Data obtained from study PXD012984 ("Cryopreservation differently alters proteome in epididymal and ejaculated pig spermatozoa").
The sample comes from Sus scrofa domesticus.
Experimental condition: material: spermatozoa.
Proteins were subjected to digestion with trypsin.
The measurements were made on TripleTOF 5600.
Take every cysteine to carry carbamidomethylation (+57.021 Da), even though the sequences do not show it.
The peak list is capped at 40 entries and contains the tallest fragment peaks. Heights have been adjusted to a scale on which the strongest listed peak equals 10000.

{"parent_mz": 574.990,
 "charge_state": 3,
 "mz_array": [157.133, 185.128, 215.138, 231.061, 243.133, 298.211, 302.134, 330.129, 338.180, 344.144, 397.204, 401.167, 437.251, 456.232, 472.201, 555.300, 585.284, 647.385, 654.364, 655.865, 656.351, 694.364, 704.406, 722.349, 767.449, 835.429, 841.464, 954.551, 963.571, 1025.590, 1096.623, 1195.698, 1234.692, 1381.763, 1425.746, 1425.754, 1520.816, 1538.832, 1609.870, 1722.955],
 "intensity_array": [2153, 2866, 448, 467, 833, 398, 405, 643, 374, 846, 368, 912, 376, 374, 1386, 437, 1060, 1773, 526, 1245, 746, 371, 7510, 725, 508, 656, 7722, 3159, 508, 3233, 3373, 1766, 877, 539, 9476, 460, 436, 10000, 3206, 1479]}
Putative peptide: LEVFPSSPVLVVSGHR
Confidence in the match: 90%
Modifications: none | Calculated mass: 1721.9465 Da | Matched intensity: 13% | Bonds covered: 9 of 15 | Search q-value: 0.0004
Annotation:
m/z 456.232: y4
m/z 555.300: y5
m/z 654.364: y6
m/z 767.449: y7
m/z 963.571: y9
m/z 1234.692: y12
m/z 1381.763: y13
m/z 1609.870: y15
m/z 243.133: b2
m/z 215.138: a2
m/z 1722.955: prec